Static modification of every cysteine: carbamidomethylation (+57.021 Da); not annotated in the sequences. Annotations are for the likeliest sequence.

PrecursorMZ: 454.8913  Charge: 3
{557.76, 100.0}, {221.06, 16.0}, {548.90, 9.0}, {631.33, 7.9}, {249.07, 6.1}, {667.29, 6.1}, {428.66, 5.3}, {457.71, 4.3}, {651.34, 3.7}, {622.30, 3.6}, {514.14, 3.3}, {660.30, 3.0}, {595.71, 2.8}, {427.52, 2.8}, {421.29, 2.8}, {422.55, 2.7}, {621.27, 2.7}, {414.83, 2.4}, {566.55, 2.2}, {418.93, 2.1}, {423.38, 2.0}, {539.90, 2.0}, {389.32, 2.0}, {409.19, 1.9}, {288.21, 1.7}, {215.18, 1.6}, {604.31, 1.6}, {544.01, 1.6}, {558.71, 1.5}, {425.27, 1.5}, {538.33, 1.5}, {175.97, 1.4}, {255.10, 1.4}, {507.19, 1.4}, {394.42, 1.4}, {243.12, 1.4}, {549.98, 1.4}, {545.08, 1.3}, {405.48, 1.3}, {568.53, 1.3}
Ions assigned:
* 621.27 = y(6)
* 557.76 = y(10)^2
* 631.33 = y(11)^2
* 249.07 = b(2)
* 428.66 = b(7)^2
* 548.90 = y(10)-H2O^2
* 221.06 = a(2)
Candidate: TFSLHK[Formyl]NGSSEK
Confidence in the match: good
Close rivals: none
PTMs: formylation on K6 | Chemical formula: C58H91N17O21 | Theoretical neutral mass: 1361.6575 Da | Bonds covered: 4 of 11 | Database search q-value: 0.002 | Neutral mass: 1361.652 Da | Residues the ladder does not order: S3-K6, G8-K12

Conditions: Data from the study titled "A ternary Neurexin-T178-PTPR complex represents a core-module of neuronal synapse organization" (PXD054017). Species in the dataset: Mus musculus and Rattus norvegicus. The sample: material: brain membrane fraction; treatment: affinity purification with anti-PTPRS; method: Orbitrap Elite, CID top10. The digesting enzyme was trypsin. Fragmentation = CID. Low-resolution MS/MS; allow 0.5 m/z on fragment masses.